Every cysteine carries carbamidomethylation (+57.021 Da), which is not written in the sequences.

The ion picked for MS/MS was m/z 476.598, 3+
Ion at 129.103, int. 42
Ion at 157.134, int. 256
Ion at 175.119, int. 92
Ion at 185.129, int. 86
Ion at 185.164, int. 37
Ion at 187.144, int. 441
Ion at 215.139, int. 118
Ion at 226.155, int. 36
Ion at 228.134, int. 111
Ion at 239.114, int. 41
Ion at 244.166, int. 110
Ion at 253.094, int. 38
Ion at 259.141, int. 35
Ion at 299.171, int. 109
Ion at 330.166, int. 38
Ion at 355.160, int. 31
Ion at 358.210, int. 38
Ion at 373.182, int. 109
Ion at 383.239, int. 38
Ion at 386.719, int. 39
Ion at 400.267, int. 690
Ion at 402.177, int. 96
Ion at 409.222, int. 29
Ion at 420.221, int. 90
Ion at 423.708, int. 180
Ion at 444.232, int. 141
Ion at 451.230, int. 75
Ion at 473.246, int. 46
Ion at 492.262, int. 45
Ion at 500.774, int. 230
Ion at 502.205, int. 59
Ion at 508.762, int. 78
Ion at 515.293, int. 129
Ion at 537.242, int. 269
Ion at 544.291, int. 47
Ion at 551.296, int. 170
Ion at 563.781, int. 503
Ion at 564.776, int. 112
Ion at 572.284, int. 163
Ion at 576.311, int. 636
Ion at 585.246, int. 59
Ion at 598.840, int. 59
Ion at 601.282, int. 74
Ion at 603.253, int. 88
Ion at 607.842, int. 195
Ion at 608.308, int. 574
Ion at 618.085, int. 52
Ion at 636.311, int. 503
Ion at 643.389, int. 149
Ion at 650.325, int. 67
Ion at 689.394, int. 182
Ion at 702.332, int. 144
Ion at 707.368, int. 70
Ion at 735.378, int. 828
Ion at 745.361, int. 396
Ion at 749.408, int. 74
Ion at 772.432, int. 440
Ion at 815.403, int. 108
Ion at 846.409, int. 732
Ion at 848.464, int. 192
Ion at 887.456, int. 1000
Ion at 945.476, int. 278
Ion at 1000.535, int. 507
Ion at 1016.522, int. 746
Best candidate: AIVQAVTHYSNPK
Assignment confidence: confident, 99%
Formula: C64H102N18O19; Residues the ladder does not order: A1-I2, V3-Q4, P12-K13
Assignments:
Ion at 129.103, int. 42 "y1-18"
Ion at 157.134, int. 256 "a2"
Ion at 175.119, int. 92 "unknown"
Ion at 185.129, int. 86 "b2"
Ion at 185.164, int. 37 "unknown"
Ion at 187.144, int. 441 "unknown"
Ion at 215.139, int. 118 "unknown"
Ion at 226.155, int. 36 "y2-18"
Ion at 228.134, int. 111 "unknown"
Ion at 239.114, int. 41 "unknown"
Ion at 244.166, int. 110 "y2"
Ion at 253.094, int. 38 "unknown"
Ion at 259.141, int. 35 "unknown"
Ion at 299.171, int. 109 "int(VQA)"
Ion at 330.166, int. 38 "unknown"
Ion at 355.160, int. 31 "unknown"
Ion at 358.210, int. 38 "y3"
Ion at 373.182, int. 109 "y6^2"
Ion at 383.239, int. 38 "unknown"
Ion at 386.719, int. 39 "unknown"
Ion at 400.267, int. 690 "unknown"
Ion at 402.177, int. 96 "int(THY)"
Ion at 409.222, int. 29 "int(AVTH)"
Ion at 420.221, int. 90 "unknown"
Ion at 423.708, int. 180 "y7^2"
Ion at 444.232, int. 141 "unknown"
Ion at 451.230, int. 75 "unknown"
Ion at 473.246, int. 46 "y8^2"
Ion at 492.262, int. 45 "b9^2"
Ion at 500.774, int. 230 "unknown"
Ion at 502.205, int. 59 "int(HYSN)"
Ion at 508.762, int. 78 "y9^2"
Ion at 515.293, int. 129 "unknown"
Ion at 537.242, int. 269 "unknown"
Ion at 544.291, int. 47 "unknown"
Ion at 551.296, int. 170 "unknown"
Ion at 563.781, int. 503 "y10-18^2"
Ion at 564.776, int. 112 "unknown"
Ion at 572.284, int. 163 "unknown"
Ion at 576.311, int. 636 "unknown"
Ion at 585.246, int. 59 "unknown"
Ion at 598.840, int. 59 "unknown"
Ion at 601.282, int. 74 "unknown"
Ion at 603.253, int. 88 "unknown"
Ion at 607.842, int. 195 "unknown"
Ion at 608.308, int. 574 "y5"
Ion at 618.085, int. 52 "unknown"
Ion at 636.311, int. 503 "unknown"
Ion at 643.389, int. 149 "unknown"
Ion at 650.325, int. 67 "unknown"
Ion at 689.394, int. 182 "unknown"
Ion at 702.332, int. 144 "unknown"
Ion at 707.368, int. 70 "unknown"
Ion at 735.378, int. 828 "unknown"
Ion at 745.361, int. 396 "y6"
Ion at 749.408, int. 74 "unknown"
Ion at 772.432, int. 440 "unknown"
Ion at 815.403, int. 108 "unknown"
Ion at 846.409, int. 732 "y7"
Ion at 848.464, int. 192 "unknown"
Ion at 887.456, int. 1000 "unknown"
Ion at 945.476, int. 278 "y8"
Ion at 1000.535, int. 507 "unknown"
Ion at 1016.522, int. 746 "y9"
Probable second peptide in the scan: GQVHDVVLVGGSTR, 3+, precursor 475.26. Ions: y1 175.119, y4 420.221, b5 537.242, y6 576.311, b6 636.311, y7 689.394, b7 735.378, b8 848.464

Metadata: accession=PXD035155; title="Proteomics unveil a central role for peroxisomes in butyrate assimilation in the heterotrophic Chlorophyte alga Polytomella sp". Source organism: Polytomella sp. SAG 198.80. The sample: strain: SAG 198.80; material: cells; medium: HAP medium with acetate (1 gC/L); time: exponential growth phase. Proteins were proteolysed with trypsin. Instrument for these spectra: Q Exactive HF.